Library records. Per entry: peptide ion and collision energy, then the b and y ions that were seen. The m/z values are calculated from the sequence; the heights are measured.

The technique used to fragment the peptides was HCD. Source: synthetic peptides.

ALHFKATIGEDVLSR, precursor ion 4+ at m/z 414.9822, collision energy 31
[
175.1190 <22> <y1>
185.1284 <3> <b2>
188.1212 <6> <y3^2>
237.6554 <1> <y4^2>
262.1510 <68> <y2>
299.1790 <1> <b5^2>
322.1874 <18> <b3>
375.2350 <100> <y3>
385.2214 <2> <b7^2>
441.7634 <3> <b8^2>
469.2558 <5> <b4>
470.2742 <3> <b9^2>
474.3035 <6> <y4>
495.2667 <1> <y9^2>
534.7955 <5> <b10^2>
589.3304 <3> <y5>
592.3090 <28> <b11^2>
597.3508 <2> <b5>
668.3879 <3> <b6>
698.3852 <1> <b13^2>
769.4355 <3> <b7>
775.3945 <1> <y7>
882.5196 <2> <b8>
939.5411 <1> <b9>
1068.5836 <1> <b10>
1183.6106 <2> <b11>
]

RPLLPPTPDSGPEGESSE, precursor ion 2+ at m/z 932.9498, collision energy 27
[
148.0604 <5> <y1>
235.0925 <7> <y2>
322.1245 <8> <y3>
367.2452 <5> <b3>
480.3293 <100> <b4>
734.2839 <10> <y7>
772.3912 <23> <b15^2>
775.4825 <41> <b7>
791.3054 <9> <y8>
815.9072 <15> <b16^2>
859.4232 <10> <b17^2>
987.5622 <16> <b9>
1074.5942 <9> <b10>
1090.4171 <20> <y11>
1131.6157 <18> <b11>
1357.7111 <21> <b13>
1385.5703 <62> <y14>
1414.7325 <8> <b14>
1498.6544 <4> <y15>
1543.7751 <19> <b15>
1630.8071 <5> <b16>
]

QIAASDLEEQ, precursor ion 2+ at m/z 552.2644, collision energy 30
[
147.0764 <100> <y1>
242.1499 <7> <b2>
276.1190 <13> <y2>
313.1870 <5> <b3>
384.2242 <5> <b4>
471.2562 <2> <b5>
518.2457 <1> <y4>
586.2831 <17> <b6>
699.3672 <13> <b7>
828.4098 <9> <b8>
]

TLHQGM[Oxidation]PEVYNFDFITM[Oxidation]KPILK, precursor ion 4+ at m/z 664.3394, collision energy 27
[
147.1128 <12> <y1>
187.1441 <12> <y3^2>
215.1390 <23> <b2>
249.1595 <2> <y6^3>
260.1969 <9> <y2>
342.6603 <19> <b6^2>
352.1979 <6> <b3>
391.1867 <11> <b7^2>
423.7595 <3> <y7^2>
455.7080 <67> <b8^2>
470.3337 <17> <y4>
480.3015 <2> <y8^2>
505.2422 <23> <b9^2>
537.2780 <21> <b5>
549.2935 <4> <y13^3>
553.8358 <11> <y9^2>
586.7739 <3> <b10^2>
598.4286 <3> <y5>
611.3492 <10> <y10^2>
657.6814 <55> <y16^3>
684.3134 <100> <b6>
684.8834 <26> <y11^2>
741.9049 <41> <y12^2>
745.4641 <3> <y6>
814.0728 <4> <y20^3>
823.4365 <98> <y13^2>
846.5117 <18> <y7>
872.9708 <79> <y14^2>
910.4088 <21> <b8>
937.4921 <12> <y15^2>
959.5958 <7> <y8>
986.0184 <39> <y16^2>
1009.4772 <12> <b9>
1106.6642 <8> <y9>
1221.6912 <5> <y10>
]

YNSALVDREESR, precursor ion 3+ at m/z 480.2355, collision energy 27
[
175.1190 <1> <y1>
262.1510 <8> <y2>
278.1135 <12> <b2>
338.6723 <6> <y5^2>
365.1456 <1> <b3>
396.1858 <3> <y6^2>
436.1827 <1> <b4>
445.7200 <14> <y7^2>
502.2620 <30> <y8^2>
520.2361 <1> <y4>
537.7805 <16> <y9^2>
549.2667 <1> <b5>
581.2966 <100> <y10^2>
638.3180 <56> <y11^2>
676.3373 <1> <y5>
791.3642 <1> <y6>
]

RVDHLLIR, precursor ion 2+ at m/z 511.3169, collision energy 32
[
175.1190 <70> <y1>
367.7190 <11> <b6^2>
371.2037 <84> <b3>
383.7321 <8> <y6^2>
621.3467 <10> <b5>
651.4301 <100> <y5>
734.4308 <15> <b6>
766.4570 <11> <y6>
847.5148 <32> <b7>
]

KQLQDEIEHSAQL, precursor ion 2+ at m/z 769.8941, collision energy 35
[
132.1019 <11> <y1>
257.1608 <52> <b2>
260.1605 <43> <y2>
331.1976 <8> <y3>
370.2449 <43> <b3>
418.2296 <7> <y4>
498.3035 <11> <b4>
521.2460 <3> <y9^2>
555.2885 <80> <y5>
561.2829 <100> <b9^2>
604.7990 <100> <b10^2>
613.3304 <29> <b5>
640.3175 <41> <b11^2>
684.3311 <29> <y6>
704.3468 <43> <b12^2>
742.3730 <24> <b6>
797.4152 <11> <y7>
855.4570 <34> <b7>
926.4578 <9> <y8>
984.4996 <84> <b8>
1041.4847 <17> <y9>
1121.5586 <23> <b9>
1169.5433 <11> <y10>
1208.5906 <11> <b10>
1279.6277 <14> <b11>
1282.6273 <23> <y11>
1410.6859 <3> <y12>
]

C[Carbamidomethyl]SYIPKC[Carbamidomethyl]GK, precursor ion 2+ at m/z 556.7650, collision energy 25
[
147.1128 <8> <y1>
204.1343 <5> <y2>
248.0699 <18> <b2>
364.1649 <7> <y3>
411.1333 <52> <b3>
433.2336 <4> <y7^2>
476.7497 <4> <y8^2>
492.2599 <2> <y4>
524.2173 <16> <b4>
589.3126 <100> <y5>
702.3967 <19> <y6>
865.4600 <23> <y7>
909.3958 <2> <b7>
952.4921 <5> <y8>
966.4172 <2> <b8>
]

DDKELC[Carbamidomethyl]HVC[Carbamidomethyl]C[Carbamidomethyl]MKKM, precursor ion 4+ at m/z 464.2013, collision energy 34
[
150.0583 <78> <y1>
231.0612 <37> <b2>
278.1533 <90> <y2>
359.1561 <13> <b3>
365.1640 <26> <y8^3>
406.2483 <50> <y3>
418.5075 <14> <y9^3>
429.1786 <59> <y6^2>
449.6898 <34> <b7^2>
456.2022 <34> <y10^3>
478.7129 <73> <y7^2>
488.1987 <60> <b4>
499.2164 <41> <y11^3>
499.2240 <41> <b8^2>
541.9147 <65> <y12^3>
547.2423 <100> <y8^2>
568.9156 <36> <b13^3>
579.2393 <10> <b9^2>
580.2570 <28> <y13^3>
601.2828 <38> <b5>
627.2576 <48> <y9^2>
683.7997 <32> <y10^2>
697.3194 <26> <y5>
748.3210 <33> <y11^2>
761.3134 <14> <b6>
857.3500 <33> <y6>
898.3723 <17> <b7>
956.4185 <13> <y7>
]

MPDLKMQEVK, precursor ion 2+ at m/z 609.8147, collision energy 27
[
147.1128 <39> <y1>
229.1005 <5> <b2>
246.1812 <29> <y2>
344.1275 <15> <b3>
438.2546 <8> <y7^2>
457.2115 <9> <b4>
495.7681 <23> <y8^2>
503.2824 <11> <y4>
544.2944 <100> <y9^2>
585.3065 <8> <b5>
634.3229 <18> <y5>
762.4178 <16> <y6>
875.5019 <18> <y7>
973.4482 <17> <b8>
990.5289 <21> <y8>
1072.5166 <13> <b9>
1087.5817 <30> <y9>
]